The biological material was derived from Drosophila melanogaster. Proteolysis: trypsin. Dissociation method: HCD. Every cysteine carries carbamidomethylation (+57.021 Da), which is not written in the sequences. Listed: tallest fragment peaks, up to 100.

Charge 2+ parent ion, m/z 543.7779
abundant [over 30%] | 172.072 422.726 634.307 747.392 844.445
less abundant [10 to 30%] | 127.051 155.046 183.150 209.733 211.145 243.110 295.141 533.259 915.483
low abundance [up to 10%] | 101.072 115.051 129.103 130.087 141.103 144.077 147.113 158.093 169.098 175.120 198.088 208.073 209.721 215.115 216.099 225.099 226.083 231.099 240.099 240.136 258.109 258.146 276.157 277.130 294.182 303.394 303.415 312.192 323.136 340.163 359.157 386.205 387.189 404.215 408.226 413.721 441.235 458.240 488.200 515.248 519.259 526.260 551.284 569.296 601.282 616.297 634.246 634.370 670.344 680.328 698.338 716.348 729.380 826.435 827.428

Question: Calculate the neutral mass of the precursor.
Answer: Neutral mass: 1085.541 Da; formula: (m/z − 1.00728) × 2.

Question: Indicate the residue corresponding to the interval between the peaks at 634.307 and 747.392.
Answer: The peaks are 113.085 apart, matching leucine or isoleucine (L/I) with residue mass 113.084.

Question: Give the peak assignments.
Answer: 147.113 is y1 +K, 276.157 is y2 +E, 404.215 is y3 +Q, 533.259 is y4 +E, 634.307 is y5 +T, 747.392 is y6 +L, 844.445 is y7 +P, 422.726 is y7²⁺, 915.483 is y8 +A, 458.240 is y8²⁺, 172.072 is b2 +GN, 243.110 is b3 +A, 340.163 is b4 +P, 129.103 is y1-H2O, 130.087 is y1-NH3, 258.146 is y2-H2O, 386.205 is y3-H2O, 387.189 is y3-NH3, 515.248 is y4-H2O, 616.297 is y5-H2O, 729.380 is y6-H2O, 826.435 is y7-H2O, 413.721 is y7-H2O²⁺, 155.046 is b2-NH3, 225.099 is b3-H2O, 226.083 is b3-NH3, 323.136 is b4-NH3, 144.077 is a2, 215.115 is a3, 141.103 is internal-AP-CO, 169.098 is internal-AP, 183.150 is internal-PL-CO, 211.145 is internal-PL, 231.099 is internal-TE, 240.099 is internal-EQ-H2O, 258.109 is internal-EQ, 294.182 is internal-PLT-H2O, 312.192 is internal-PLT, 359.157 is internal-TEQ, 441.235 is internal-PLTE, 488.200 is internal-TEQE, 569.296 is internal-PLTEQ, 698.338 is internal-PLTEQE, 101.072 is imm. Q

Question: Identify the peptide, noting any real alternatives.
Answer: GNAPLTEQEK (0.99)

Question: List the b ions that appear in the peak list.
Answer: b2, b3 and b4.

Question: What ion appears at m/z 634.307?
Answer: The ion observed at m/z 634.307 is y5. It represents the last 5 residues (TEQEK), charge 1+.